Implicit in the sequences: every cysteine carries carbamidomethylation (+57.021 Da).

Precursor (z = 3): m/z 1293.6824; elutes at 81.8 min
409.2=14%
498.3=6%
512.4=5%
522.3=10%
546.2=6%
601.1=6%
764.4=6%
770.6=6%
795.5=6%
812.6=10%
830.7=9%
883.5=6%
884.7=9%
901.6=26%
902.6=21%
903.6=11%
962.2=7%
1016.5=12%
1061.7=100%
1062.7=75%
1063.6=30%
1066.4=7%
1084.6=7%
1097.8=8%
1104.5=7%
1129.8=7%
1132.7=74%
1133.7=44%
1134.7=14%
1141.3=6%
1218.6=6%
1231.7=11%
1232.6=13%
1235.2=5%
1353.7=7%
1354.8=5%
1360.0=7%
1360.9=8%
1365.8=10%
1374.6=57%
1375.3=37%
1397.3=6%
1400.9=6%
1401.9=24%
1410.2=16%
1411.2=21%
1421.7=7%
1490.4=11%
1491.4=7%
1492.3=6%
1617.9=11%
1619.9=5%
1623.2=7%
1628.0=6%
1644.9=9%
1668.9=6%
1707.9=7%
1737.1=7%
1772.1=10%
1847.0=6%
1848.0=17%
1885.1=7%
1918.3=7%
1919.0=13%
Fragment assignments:
409.2 → y3
522.3 → y4
764.4 → y6
1061.7 → y9
1132.7 → y10
1231.7 → y11
1360.0 → y12
498.3 → b5
830.7 → b9
901.6 → b10
1772.1 → b19
1885.1 → b20
1374.6 → b27^2+
1410.2 → b28^2+
1623.2 → b32^2+
883.5 → b10-H2O
1400.9 → b28-H2O^2+
812.6 → b9-H2O or y14^2+
1062.7 → y9 M+1
1133.7 → y10 M+1
Best match: VALLTAGGFAPCLSTAIAGLIEEYTQVAPEAEIIAYR (90%)
Modifications: only the fixed ones | Formula: C176H280N42O54S | Calculated mass: 3878.0176 Da | Mass error: +2.0 ppm | Explained intensity: 53% | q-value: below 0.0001 | From protein: Pyrophosphate--fructose 6-phosphate 1-phosphotransferase (pfp, U1FG64) | Location: 7-43 | Protein's organism: Cutibacterium granulosum | Precursor neutral mass: 3878.025 Da

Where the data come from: In terms of species, the sample is from Cutibacterium granulosum DSM 20700. Digestion: trypsin. Fragmentation was carried out by CID, with Orbitrap Fusion Lumos as the instrument. Expect fragment mass errors of up to 0.5 m/z.